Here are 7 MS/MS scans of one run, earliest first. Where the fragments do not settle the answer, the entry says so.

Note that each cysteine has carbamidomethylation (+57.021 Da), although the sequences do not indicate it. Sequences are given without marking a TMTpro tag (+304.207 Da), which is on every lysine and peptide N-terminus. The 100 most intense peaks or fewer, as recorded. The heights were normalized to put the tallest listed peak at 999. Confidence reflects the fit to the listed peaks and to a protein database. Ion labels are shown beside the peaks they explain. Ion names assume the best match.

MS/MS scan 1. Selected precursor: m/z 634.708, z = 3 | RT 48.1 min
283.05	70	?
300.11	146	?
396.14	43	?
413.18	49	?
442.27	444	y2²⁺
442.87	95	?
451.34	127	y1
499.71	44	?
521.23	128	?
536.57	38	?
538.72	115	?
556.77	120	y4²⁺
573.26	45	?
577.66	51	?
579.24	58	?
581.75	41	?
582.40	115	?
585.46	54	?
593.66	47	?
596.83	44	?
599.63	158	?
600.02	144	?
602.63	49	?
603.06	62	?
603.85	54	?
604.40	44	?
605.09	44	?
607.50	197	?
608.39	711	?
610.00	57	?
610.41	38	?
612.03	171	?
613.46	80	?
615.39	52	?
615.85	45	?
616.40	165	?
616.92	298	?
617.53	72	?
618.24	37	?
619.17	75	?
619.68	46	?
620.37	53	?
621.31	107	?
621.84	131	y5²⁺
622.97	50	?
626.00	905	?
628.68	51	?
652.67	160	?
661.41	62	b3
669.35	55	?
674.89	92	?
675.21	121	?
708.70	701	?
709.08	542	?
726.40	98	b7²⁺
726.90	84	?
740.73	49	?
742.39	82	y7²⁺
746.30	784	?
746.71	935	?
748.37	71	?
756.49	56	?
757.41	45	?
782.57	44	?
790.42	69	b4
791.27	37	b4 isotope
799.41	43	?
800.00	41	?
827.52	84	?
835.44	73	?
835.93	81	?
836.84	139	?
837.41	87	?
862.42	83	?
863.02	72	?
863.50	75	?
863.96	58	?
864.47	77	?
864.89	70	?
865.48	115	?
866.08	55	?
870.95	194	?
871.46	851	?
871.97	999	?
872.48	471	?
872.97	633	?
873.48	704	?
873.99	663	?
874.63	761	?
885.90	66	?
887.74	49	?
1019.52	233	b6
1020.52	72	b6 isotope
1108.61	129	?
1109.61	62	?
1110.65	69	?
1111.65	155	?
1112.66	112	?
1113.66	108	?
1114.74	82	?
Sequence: NLEENDKK 85%
Mods: only the fixed ones | Formula: C64[13C]21H143N15[15N]6O26 | Cleavages seen: 5 of 7 | Residues the ladder does not order: L2-E3, N5-D6

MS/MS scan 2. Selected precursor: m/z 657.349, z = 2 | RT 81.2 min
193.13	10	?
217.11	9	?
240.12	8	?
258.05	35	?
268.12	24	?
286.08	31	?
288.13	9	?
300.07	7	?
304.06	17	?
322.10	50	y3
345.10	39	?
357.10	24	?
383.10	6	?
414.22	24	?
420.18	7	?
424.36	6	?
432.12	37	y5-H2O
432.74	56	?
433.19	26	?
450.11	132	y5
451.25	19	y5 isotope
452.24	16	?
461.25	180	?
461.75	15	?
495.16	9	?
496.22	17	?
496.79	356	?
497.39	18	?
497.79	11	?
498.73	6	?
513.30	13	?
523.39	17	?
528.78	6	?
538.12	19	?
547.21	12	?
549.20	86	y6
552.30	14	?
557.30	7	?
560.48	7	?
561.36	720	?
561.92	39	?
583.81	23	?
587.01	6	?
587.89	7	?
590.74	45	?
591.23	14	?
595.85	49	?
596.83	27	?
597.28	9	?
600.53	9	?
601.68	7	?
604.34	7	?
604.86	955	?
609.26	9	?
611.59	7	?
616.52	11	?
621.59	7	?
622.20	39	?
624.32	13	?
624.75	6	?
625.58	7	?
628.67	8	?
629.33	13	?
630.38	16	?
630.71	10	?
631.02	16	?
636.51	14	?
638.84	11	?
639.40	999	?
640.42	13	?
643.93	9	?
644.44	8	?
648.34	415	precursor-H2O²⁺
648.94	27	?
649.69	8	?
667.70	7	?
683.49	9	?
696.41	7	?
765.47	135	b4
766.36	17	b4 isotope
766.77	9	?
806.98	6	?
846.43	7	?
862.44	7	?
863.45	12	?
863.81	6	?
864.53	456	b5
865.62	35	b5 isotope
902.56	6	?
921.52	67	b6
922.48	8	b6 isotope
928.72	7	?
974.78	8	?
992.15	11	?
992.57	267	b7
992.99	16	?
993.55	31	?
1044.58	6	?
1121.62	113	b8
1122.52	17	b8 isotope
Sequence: FAELVGAESS 99%
Mods: only the fixed ones | Formula: C52[13C]7H93N11[15N]2O20 | Cleavages seen: 5 of 9 | Residues the ladder does not order: F1-L4

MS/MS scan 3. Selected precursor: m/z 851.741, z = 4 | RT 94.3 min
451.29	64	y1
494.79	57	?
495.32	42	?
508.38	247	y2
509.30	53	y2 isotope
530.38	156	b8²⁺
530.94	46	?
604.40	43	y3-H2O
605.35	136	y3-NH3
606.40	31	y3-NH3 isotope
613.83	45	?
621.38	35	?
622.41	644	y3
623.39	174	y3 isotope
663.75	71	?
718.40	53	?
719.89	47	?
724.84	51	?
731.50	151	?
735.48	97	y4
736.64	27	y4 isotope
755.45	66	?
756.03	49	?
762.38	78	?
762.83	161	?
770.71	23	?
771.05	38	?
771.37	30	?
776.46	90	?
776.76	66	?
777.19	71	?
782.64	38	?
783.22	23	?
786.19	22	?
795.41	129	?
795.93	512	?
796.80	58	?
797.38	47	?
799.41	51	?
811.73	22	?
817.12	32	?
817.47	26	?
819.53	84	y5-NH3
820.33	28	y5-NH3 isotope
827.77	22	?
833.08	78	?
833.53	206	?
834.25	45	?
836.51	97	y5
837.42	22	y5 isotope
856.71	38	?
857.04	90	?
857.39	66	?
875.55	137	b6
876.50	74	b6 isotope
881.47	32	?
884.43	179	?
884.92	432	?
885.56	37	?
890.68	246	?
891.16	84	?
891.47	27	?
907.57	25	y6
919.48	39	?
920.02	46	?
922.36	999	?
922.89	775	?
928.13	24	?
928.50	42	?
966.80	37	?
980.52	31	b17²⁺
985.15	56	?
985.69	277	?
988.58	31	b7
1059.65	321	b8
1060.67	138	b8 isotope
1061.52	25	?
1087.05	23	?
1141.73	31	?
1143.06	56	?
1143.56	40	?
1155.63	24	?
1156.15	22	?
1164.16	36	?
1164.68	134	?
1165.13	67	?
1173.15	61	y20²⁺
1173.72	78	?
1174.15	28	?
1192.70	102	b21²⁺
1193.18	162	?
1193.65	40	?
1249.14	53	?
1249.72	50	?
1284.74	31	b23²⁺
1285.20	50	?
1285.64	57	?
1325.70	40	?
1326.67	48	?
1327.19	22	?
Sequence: LVTAADIAPPAGVEVHNPDLVLATLNGK 90%
Mods: only the fixed ones | Formula: C141[13C]14H257N35[15N]4O45 | Cleavages seen: 11 of 27 | Residues the ladder does not order: L1-D6, P9-N17, P18-V21

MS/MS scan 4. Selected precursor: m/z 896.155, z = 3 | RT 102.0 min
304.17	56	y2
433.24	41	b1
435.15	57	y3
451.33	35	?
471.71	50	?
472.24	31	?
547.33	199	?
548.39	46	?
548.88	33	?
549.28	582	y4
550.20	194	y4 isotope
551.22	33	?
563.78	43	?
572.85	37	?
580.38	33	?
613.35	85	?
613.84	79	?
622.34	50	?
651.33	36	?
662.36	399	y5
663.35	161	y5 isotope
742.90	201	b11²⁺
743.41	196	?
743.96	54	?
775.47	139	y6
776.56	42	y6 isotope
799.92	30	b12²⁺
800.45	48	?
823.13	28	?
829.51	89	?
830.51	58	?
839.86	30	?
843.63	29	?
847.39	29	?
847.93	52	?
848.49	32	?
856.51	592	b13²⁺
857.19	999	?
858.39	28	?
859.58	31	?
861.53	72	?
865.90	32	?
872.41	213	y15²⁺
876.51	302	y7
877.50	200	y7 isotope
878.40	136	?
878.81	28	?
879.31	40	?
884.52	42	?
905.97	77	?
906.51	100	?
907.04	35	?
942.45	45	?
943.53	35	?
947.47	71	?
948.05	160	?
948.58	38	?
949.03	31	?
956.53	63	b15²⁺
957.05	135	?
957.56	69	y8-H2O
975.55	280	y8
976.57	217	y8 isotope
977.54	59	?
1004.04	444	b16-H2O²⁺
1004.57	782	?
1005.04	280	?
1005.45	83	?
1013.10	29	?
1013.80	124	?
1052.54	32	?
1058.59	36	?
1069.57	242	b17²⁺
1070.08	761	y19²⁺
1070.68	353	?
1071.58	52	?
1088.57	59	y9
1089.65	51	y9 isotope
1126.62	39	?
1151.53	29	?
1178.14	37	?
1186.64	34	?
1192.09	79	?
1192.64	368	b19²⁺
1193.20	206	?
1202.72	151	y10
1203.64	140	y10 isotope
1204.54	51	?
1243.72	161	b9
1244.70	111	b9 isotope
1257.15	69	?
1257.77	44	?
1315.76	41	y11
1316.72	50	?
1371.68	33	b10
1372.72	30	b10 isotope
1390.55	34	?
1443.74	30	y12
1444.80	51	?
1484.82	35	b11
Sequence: QN[Deamidated]PGQLNSVQLNIVTLINMER 40%; alternatively QNPGQLN[Deamidated]SVQLNIVTLINMER 35%; alternatively QNPGQ[Deamidated]LNSVQLNIVTLINMER 20%
The fragments leave the site open.

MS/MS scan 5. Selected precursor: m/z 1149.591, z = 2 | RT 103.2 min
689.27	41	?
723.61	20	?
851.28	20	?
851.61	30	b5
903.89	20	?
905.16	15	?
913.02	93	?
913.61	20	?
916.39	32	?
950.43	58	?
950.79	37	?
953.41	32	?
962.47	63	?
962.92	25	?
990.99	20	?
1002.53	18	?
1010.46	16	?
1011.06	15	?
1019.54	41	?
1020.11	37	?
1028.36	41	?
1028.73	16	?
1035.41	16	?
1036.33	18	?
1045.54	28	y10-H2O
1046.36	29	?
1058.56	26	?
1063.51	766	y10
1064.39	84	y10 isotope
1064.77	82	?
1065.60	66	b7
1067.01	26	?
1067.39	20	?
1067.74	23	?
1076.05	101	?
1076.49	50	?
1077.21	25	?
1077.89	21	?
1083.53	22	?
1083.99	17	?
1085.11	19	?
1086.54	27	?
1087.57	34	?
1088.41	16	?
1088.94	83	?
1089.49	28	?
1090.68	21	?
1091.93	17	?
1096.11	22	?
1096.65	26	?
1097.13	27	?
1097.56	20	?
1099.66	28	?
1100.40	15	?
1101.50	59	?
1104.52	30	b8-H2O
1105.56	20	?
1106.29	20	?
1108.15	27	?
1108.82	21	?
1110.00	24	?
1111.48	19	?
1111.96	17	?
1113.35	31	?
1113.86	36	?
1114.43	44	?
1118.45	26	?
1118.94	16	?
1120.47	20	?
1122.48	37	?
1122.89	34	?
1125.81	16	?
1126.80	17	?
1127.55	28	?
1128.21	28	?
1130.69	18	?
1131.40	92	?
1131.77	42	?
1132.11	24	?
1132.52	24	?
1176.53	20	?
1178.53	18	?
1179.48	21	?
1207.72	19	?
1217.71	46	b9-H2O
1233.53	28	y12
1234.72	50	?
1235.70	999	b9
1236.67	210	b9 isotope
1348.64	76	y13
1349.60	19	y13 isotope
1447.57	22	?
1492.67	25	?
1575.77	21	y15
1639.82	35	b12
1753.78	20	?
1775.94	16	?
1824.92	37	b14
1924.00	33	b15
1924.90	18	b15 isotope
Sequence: FASLQVDGLPCFNAVGGLE 99%
Mods: only the fixed ones | Formula: C97[13C]7H161N23[15N]2O31S | Cleavages seen: 8 of 18 | Residues the ladder does not order: F1-L4, G8-L9, P10-F12, N13-A14, G16-E19

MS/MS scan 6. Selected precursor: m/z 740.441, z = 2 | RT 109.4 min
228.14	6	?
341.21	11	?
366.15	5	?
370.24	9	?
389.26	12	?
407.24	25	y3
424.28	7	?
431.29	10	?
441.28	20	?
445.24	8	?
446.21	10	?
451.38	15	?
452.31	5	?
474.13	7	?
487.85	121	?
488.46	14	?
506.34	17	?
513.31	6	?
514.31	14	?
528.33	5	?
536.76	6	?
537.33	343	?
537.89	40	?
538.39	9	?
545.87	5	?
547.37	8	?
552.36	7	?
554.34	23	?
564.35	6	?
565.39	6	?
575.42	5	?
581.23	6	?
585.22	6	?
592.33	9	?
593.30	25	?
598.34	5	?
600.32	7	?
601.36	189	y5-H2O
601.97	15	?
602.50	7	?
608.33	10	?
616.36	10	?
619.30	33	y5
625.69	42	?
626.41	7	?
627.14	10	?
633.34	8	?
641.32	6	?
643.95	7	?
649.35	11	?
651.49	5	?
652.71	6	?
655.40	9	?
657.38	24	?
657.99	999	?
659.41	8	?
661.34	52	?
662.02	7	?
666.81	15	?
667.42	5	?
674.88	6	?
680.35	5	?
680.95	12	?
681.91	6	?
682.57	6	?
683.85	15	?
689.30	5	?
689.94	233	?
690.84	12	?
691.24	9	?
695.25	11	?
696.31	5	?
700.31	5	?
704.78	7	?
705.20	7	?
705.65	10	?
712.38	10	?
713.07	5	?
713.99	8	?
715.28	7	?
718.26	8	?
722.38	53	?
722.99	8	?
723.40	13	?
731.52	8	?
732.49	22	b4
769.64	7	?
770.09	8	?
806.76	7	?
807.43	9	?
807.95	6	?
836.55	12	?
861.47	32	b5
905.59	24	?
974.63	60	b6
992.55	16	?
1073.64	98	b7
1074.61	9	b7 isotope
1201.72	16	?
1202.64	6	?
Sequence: SQIVEIVQLF 90%
Mods: only the fixed ones | Formula: C63[13C]7H115N13[15N]2O19 | Cleavages seen: 4 of 9 | Residues the ladder does not order: S1-V4, Q8-F10

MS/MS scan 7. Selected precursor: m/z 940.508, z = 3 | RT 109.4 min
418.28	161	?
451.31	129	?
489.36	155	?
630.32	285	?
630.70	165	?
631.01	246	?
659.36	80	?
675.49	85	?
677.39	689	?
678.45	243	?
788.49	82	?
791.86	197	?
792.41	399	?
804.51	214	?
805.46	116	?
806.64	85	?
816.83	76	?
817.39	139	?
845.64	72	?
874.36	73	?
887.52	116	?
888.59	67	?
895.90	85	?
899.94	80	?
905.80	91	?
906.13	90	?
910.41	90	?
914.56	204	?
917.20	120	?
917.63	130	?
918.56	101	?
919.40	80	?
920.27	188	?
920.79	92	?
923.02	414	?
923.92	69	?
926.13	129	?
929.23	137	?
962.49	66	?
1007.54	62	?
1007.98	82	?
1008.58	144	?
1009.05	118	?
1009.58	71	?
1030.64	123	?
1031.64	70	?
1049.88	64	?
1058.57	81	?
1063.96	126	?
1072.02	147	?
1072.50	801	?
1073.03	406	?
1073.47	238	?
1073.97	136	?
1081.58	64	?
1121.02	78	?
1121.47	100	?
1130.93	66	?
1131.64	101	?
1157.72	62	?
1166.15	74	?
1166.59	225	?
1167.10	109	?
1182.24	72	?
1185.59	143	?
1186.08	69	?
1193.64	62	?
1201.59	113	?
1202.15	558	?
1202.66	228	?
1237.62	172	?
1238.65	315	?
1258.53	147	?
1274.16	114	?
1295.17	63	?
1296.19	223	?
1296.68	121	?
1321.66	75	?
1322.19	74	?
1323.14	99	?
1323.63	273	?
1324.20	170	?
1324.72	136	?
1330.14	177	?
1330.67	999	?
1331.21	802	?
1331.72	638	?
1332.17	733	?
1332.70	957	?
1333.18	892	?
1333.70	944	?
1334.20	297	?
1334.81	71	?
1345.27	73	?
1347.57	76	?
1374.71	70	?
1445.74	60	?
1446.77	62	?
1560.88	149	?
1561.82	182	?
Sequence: no confident match

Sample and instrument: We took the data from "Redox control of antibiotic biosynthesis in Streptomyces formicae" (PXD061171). Sample origin: Streptomyces formicae. Conditions of this sample: material: whole-cell biomass; medium: SFM agar; time: 5 days growth. Digestion: trypsin. MS instrument: Orbitrap Eclipse | fragmentation: CID. Fragment masses are of low resolution, good to about 0.5 m/z.